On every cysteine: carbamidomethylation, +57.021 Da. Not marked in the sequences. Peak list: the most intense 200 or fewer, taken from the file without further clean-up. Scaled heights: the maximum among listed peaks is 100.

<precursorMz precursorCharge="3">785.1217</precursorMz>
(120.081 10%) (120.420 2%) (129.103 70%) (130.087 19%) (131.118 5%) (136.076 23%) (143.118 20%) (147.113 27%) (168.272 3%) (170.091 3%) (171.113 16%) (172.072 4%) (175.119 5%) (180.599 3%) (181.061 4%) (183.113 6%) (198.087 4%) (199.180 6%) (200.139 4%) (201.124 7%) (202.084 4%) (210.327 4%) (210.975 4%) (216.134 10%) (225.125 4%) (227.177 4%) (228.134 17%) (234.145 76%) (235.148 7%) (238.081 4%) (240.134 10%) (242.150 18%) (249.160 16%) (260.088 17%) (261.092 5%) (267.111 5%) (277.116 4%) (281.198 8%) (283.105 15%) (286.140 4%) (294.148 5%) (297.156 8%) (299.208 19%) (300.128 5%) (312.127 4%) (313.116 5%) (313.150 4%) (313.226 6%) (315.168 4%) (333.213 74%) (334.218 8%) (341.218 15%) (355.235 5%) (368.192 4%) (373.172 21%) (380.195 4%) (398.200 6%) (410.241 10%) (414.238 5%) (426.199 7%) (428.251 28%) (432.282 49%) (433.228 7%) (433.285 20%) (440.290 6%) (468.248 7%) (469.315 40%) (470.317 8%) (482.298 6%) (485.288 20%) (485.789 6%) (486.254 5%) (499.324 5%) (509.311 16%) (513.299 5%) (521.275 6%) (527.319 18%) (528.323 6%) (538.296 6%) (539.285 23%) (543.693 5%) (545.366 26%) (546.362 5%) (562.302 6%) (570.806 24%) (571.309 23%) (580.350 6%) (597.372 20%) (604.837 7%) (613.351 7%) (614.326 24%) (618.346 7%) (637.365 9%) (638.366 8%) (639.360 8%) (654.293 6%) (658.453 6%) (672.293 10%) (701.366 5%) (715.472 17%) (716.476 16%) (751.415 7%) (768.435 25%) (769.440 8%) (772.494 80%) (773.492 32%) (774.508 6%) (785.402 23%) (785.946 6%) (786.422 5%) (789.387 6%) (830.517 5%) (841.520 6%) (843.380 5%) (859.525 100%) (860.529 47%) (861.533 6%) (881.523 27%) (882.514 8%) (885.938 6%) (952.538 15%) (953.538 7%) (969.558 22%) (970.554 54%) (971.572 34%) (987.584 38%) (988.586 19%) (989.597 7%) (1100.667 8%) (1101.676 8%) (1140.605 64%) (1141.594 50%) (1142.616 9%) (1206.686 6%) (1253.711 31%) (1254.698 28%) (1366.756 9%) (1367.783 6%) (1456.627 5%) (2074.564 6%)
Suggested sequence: KAVGIQGNLSGDLLQSGGLLVVSK, almost certain, 99%
Modified residues: none | Elemental formula: C103H181N29O33 | Calculated monoisotopic mass: 2352.3377 Da | Precursor mass error: +2.4 ppm | Share of listed intensity explained: 65% | Bond coverage: 18 of 23 | Observed mass: 2352.343 Da
Peak assignments: y(1)-H2O = 129.103, y(1)-NH3 = 130.087, internal-AV-CO = 143.118, y(1) = 147.113, internal-AV = 171.113, internal-GN = 172.072, b(2)-NH3 = 183.113, internal-LL-CO = 199.180, b(2) = 200.139, internal-LS = 201.124, internal-SGG = 202.084, y(2)-H2O = 216.134, internal-LL = 227.177, internal-NL = 228.134, y(2) = 234.145, y(2) 13C = 235.148, internal-IQ = 242.150, internal-SGD = 260.088, internal-SGD 13C = 261.092, b(3)-H2O = 281.198, internal-GDL = 286.140, internal-NLS-H2O = 297.156, b(3) = 299.208, internal-NLS = 315.168, y(3) = 333.213, y(3) 13C = 334.218, internal-AVGI = 341.218, internal-LLQ = 355.235, internal-LSGD = 373.172, y(4) = 432.282, y(4) 13C = 433.285, b(5) = 469.315, b(5) 13C = 470.317, y(10)-H2O(2+) = 485.288, y(10)-H2O(2+) 13C = 485.789, y(5) = 545.366, b(12)(2+) = 570.806, b(12)(2+) 13C = 571.309, b(6)-NH3 = 580.350, b(6) = 597.372, b(13)-H2O(2+) = 618.346, b(7)-NH3 = 637.365, y(6) = 658.453, y(7) = 715.472, b(8)-NH3 = 751.415, b(8) = 768.435, b(8) 13C = 769.440, y(8) = 772.494, y(8) 13C = 773.492, y(9)-H2O = 841.520, y(9) = 859.525, y(9) 13C = 860.529, y(9) 13C2 = 861.533, b(9) = 881.523, b(20)-H2O(2+) = 952.538, y(10)-NH3 = 970.554, y(10) = 987.584, y(10) 13C = 988.586, y(10) 13C2 = 989.597, y(11) = 1100.667, y(11) 13C = 1101.676, b(12) = 1140.605, y(14)-H2O = 1367.783

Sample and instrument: The sample was obtained from Homo sapiens. The fragments were produced by HCD.